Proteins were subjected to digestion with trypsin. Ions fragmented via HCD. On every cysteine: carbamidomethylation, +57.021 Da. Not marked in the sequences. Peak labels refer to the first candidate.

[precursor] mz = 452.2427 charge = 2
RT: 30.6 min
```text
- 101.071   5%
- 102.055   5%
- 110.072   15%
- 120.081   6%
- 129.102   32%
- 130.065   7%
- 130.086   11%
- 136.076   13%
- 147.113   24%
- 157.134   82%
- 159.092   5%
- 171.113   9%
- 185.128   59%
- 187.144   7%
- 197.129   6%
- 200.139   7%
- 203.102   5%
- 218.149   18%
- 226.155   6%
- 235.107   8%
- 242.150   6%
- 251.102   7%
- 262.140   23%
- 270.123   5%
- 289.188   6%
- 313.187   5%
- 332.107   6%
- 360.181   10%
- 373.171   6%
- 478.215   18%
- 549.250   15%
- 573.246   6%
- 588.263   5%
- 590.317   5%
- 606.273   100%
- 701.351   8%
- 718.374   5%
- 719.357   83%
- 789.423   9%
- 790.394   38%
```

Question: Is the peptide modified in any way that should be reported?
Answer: No.

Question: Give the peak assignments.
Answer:
102.055	immonium E
129.102	y1-H2O
130.086	y1-NH3
147.113	y1
157.134	a2
171.113	IG internal
185.128	b2
242.150	AIG internal
262.140	y2
313.187	AIGA internal
332.107	SED internal
360.181	y7 2+
373.171	y3-H2O
478.215	y4
549.250	y5
588.263	y6-H2O
606.273	y6
701.351	y7-H2O
719.357	y7
790.394	y8

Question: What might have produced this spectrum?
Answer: LAIGASEDK (confidence 0.99)

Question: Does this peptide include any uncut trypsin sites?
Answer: No, none.

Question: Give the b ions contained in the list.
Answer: b2.

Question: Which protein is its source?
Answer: Dihydrolipoyllysine-residue acetyltransferase component of pyruvate dehydrogenase complex, mitochondrial (DLAT, P10515), residues 588 to 596.

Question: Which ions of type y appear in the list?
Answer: y1, y2, y4, y5, y6, y7 and y8.